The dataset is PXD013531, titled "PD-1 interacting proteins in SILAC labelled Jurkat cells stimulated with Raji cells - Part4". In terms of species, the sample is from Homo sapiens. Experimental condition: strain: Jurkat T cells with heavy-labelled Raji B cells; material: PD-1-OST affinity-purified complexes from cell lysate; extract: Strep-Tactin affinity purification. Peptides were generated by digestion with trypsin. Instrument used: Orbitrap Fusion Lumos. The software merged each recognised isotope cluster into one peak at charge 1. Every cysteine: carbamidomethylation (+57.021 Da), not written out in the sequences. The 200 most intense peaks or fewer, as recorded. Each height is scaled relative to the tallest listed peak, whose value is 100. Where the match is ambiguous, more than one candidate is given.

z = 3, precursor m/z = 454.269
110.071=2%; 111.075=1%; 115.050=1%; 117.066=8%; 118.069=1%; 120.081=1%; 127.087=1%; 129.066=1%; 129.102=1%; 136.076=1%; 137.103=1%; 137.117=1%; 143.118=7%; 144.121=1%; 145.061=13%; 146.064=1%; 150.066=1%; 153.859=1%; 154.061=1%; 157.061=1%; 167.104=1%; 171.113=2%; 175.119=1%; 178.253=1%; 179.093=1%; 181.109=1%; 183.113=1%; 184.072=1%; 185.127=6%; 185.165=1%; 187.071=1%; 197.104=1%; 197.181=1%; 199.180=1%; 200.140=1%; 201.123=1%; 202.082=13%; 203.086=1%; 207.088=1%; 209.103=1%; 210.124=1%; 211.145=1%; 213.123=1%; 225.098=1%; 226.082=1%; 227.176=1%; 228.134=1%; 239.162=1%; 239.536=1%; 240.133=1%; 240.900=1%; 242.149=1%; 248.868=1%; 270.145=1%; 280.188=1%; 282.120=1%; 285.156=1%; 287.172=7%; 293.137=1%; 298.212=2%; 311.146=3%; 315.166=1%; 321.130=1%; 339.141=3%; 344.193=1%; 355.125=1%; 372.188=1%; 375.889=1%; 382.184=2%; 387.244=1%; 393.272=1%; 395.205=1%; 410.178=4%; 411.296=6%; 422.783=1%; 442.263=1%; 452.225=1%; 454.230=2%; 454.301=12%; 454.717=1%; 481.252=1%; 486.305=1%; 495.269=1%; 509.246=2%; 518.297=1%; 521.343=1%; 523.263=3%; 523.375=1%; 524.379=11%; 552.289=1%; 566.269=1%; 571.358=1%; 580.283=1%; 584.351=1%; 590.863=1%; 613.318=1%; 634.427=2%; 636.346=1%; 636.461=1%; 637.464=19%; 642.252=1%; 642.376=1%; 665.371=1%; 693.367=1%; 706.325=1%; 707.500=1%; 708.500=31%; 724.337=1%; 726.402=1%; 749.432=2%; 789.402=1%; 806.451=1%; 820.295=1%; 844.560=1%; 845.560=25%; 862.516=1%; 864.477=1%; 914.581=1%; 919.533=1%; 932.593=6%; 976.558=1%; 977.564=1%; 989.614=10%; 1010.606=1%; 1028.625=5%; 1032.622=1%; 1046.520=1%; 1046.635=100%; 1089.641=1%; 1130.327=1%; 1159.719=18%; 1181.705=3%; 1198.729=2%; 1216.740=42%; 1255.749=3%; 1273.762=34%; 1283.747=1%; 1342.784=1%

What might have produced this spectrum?
SGGLGGSHALLLLR(+10), probability 0.99

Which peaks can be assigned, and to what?
y10 1046.635 | y12 1216.740 | y13 1273.762 | y6 708.500 | y7 845.560 | y5 637.464 | y11 1159.719 | b3 202.082 | b2 145.061 | y4 524.379 | y9 989.614 | a2 117.066 | internal-GL-CO 143.118 | a4 287.172 | y3 411.296 | y8 932.593 | y1 185.127 | y10-H2O 1028.625 | internal-GGSH 339.141 | y13-H2O 1255.749 | imm H 110.071 | y2 298.212 | internal-GL 171.113 | y12-H2O 1198.729 | b3-H2O 184.072 | y8-H2O 914.581 | internal-SH 225.098 | b4 315.166 | internal-GGL 228.134 | y11+++ 387.244 | internal-HA 209.103 | a5 344.193 | internal-LL 227.176 | internal-LL-CO 199.180 | internal-GGLG 285.156 | y11-H2O++ 571.358 | internal-GSH 282.120 | b9-H2O 706.325 | b2 13C 146.064 | y9-H2O++ 486.305 | b3 13C 203.086 | internal-GG 115.050 | internal-SH-CO 197.104 | b5 372.188 | b9 724.337 | internal-SH-H2O 207.088 | a2 13C 118.069 | imm H 13C 111.075 | internal-HA-CO 181.109 | internal-GL-CO 13C 144.121